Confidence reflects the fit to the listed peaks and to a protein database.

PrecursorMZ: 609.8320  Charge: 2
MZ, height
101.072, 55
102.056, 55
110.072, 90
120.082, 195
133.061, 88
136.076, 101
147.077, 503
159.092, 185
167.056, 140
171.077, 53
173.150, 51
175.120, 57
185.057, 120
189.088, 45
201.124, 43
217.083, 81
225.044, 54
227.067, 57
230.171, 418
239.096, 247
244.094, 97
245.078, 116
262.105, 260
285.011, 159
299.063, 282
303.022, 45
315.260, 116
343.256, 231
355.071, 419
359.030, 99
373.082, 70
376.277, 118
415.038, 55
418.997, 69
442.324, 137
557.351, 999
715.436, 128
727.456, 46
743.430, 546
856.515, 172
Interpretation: [TMT6plex]-IVDWLTDQ (near certain, 99%)
Precursor mass error: -0.0 ppm | Explained intensity: 60% | Backbone bonds with an ion: 7 of 7 | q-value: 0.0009 | Observed mass: 1217.649 Da | Termini: one end was not made by the enzyme | Residues the ladder does not order: none
Peak assignments:
imm. Q 101.072
y1 147.077
imm. W 159.092
internal-TD-CO 189.088
internal-TD 217.083
cleaved tag 230.171
y2-H2O 244.094
y2-NH3 245.078
y2 262.105
a1 315.260
b1 343.256
b2 442.324
b3 557.351
a4 715.436
b4 743.430
b5 856.515

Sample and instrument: Taxonomy: Cupriavidus necator H16. The study examines how Cupriavidus necator H16 responds to nitrogen limitation, which induces PHA bioplastic production. Cells were grown 48 h in minimal gluconate medium with full or limited ammonium. They were compared by expression proteomics and by TMT-labelled thermal proteome profiling of intact cells across a heat gradient. Digested with trypsin. Acquisition instrument: Q Exactive. Peaks come from MaxQuant's processed lists, in which most multiply charged fragments are given as 1+.